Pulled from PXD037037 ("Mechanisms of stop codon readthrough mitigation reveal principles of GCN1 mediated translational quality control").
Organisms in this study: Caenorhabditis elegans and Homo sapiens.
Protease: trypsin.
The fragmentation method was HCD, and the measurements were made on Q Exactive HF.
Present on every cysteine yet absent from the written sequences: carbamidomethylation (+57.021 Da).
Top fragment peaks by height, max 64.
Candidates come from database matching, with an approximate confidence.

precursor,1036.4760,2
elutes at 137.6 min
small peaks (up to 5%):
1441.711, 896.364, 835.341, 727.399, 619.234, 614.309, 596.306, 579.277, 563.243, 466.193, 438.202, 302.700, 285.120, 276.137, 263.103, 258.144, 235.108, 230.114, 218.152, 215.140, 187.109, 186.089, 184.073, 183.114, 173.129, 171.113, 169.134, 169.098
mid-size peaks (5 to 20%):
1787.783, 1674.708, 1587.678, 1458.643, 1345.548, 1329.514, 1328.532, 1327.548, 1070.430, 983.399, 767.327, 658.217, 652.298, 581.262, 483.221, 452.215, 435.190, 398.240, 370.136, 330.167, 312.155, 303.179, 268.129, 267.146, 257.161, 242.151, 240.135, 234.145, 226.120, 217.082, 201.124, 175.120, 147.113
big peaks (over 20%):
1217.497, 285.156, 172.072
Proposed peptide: NGLISEIQFSSEDAEW[+31.9898]SK - 90%
Elemental formula: C89H134N22O35 | Mass error: -0.4 ppm | Intensity explained: 78% | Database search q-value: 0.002 | From protein: Vitellogenin-5 (vit-5, P06125) | Taxon: Caenorhabditis elegans | Residues the ladder does not order: N1-G2
Fragment ions:
m/z 147.113: y1
m/z 234.145: y2
m/z 452.215: y3
m/z 581.262: y4
m/z 652.298: y5
m/z 767.327: y6
m/z 896.364: y7
m/z 983.399: y8
m/z 1070.430: y9
m/z 1217.497: y10
m/z 1345.548: y11
m/z 1458.643: y12
m/z 1587.678: y13
m/z 1674.708: y14
m/z 1787.783: y15
m/z 172.072: b2
m/z 285.156: b3
m/z 398.240: b4
m/z 614.309: b6
m/z 727.399: b7
m/z 435.190: y3-NH3
m/z 563.243: y4-H2O
m/z 1327.548: y11-H2O
m/z 1328.532: y11-NH3
m/z 267.146: b3-H2O
m/z 268.129: b3-NH3
m/z 596.306: b6-H2O
m/z 257.161: a3
m/z 171.113: internal GL
m/z 173.129: internal IS-CO
m/z 183.114: internal IS-H2O
m/z 201.124: internal IS
m/z 217.082: internal SE
m/z 235.108: internal FS
m/z 242.151: internal IQ
m/z 276.137: internal QF
m/z 312.155: internal ISE-H2O
m/z 330.167: internal ISE